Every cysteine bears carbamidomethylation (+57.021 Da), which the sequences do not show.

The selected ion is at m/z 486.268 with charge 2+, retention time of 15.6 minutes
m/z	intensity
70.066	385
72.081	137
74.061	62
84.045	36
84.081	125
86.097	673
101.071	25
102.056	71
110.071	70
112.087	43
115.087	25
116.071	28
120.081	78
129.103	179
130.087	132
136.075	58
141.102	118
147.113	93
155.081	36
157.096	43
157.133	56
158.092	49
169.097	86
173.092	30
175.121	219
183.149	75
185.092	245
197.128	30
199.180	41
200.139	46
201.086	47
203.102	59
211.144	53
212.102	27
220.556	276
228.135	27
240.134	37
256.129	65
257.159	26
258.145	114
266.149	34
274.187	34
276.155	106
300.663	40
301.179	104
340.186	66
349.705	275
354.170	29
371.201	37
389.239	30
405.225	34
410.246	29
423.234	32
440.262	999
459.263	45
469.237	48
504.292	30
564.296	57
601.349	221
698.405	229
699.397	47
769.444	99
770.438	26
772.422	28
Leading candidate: TTAPPVMVR
Confidence in the match: very likely, 90%
Modifications: none
Formula: C42H74N12O12S
Monoisotopic mass: 970.5270 Da
Matched intensity: 35%
Bonds covered: 7 of 8
Precursor neutral mass: 970.521 Da
Order taken from the database: none
Matched peaks: 70.07 imm P | 349.71 y6^2+ | 185.09 b2-H2O | 698.41 y6 | 601.35 y5 | 175.12 y1 | 72.08 imm V | 301.18 y5^2+ | 769.44 y7 | 256.13 b3-H2O | 74.06 a1 | 203.10 b2 | 158.09 y1-NH3 | 112.09 imm R-NH3 | 405.23 y3 | 266.15 int. APP | 274.19 y2 | 504.29 y4 | 257.16 y2-NH3

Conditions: Source organism: Toxoplasma gondii RH. Sample conditions: strain: RH TIR1; material: tachyzoites grown in human foreskin fibroblasts; genotype: VMP1 auxin-inducible degron, HA-tagged; treatment: no auxin (IAA); time: 48 h post-infection; extract: anti-HA immunoprecipitate. Digest: trypsin. The measurements used Q Exactive HF as the mass spectrometer and HCD for fragmentation.